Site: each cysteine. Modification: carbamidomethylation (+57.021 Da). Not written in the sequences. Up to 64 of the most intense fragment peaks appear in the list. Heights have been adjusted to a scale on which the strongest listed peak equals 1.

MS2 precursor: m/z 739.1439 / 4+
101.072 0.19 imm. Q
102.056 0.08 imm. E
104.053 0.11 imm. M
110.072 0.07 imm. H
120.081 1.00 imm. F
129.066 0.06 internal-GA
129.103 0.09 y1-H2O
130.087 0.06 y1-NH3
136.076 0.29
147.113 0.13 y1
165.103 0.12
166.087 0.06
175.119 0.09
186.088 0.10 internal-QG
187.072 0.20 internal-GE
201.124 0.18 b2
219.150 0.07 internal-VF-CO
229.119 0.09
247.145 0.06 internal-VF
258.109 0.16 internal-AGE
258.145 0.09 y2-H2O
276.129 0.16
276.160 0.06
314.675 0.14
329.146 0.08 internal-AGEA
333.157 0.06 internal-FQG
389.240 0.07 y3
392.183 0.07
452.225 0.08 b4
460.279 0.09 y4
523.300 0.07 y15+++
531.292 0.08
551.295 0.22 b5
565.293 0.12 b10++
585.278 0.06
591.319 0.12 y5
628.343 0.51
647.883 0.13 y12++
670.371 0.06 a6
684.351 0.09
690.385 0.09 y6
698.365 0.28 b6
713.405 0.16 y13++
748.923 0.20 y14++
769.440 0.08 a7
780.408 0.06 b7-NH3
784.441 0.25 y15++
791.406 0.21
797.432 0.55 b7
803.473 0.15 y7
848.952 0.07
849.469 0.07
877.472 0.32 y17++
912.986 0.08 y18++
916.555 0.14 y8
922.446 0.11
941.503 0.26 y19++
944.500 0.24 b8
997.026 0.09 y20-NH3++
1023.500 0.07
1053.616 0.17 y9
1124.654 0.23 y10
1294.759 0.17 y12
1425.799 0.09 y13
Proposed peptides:
#1 LSNHVFVFQGAGEAAMGIAHLLVMALEK (0.99)
Elemental formula: C134H213N35O36S2
Precursor mass error: +3.8 ppm
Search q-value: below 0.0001
Protein match: NADP-dependent malic enzyme, mitochondrial (ME3, Q16798)
Observed mass: 2952.546 Da
Probable co-eluting peptide: DLYANTVLSGGTTMYPGIADR [z=3] - 175.12 y1, 229.12 b2, 392.18 b3, 531.29 y5, 628.34 y6, 791.41 y7, 922.45 y8, 1023.50 y9

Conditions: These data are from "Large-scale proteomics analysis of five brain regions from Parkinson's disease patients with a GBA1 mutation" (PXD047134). This sample is of Homo sapiens origin. Sample details: material: brain tissue; clinical group: idiopathic Parkinson's disease. Enzyme: trypsin. MS/MS on Q Exactive HF, fragmentation by HCD.